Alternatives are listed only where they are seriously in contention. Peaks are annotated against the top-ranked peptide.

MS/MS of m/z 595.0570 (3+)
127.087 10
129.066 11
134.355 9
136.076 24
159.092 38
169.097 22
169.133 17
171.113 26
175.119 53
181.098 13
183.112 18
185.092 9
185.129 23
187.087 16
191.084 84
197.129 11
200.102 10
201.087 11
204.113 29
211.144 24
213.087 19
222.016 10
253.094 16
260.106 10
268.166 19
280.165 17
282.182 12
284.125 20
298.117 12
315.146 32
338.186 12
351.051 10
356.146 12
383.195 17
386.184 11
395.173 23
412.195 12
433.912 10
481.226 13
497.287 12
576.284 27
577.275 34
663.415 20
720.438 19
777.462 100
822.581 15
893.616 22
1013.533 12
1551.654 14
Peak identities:
  175.119 y1 +R
  338.186 y2 +Y
  663.415 y5 +LLV
  720.438 y6 +G
  777.462 y7 +G
  822.581 b8
  893.616 b9 +A
  169.133 b3-H2O++
  136.076 immonium Y
Best match: KLLLVALAAIGGLLVYR (probable, 90%)
Molecular formula: C86H151N21O19 | Calculated monoisotopic mass: 1782.1495 Da | Precursor error: -0.2 ppm | Backbone bonds with an ion: 7 of 16 | Protein: Secreted protein (SRIMR7_19765, A0ABY3Z354) | Location: 3-19 | Residues the ladder does not order: K1-A8, L13-V15

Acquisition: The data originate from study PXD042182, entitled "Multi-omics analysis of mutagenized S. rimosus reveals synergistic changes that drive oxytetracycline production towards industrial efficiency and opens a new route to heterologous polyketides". The origin of the sample is Streptomyces rimosus subsp. rimosus. Recorded for this sample: material: cells. The digestion used trypsin. Note that the instrument was Q Exactive HF. Multiply charged fragments may be listed at their singly charged m/z, since the data were charge-deconvoluted.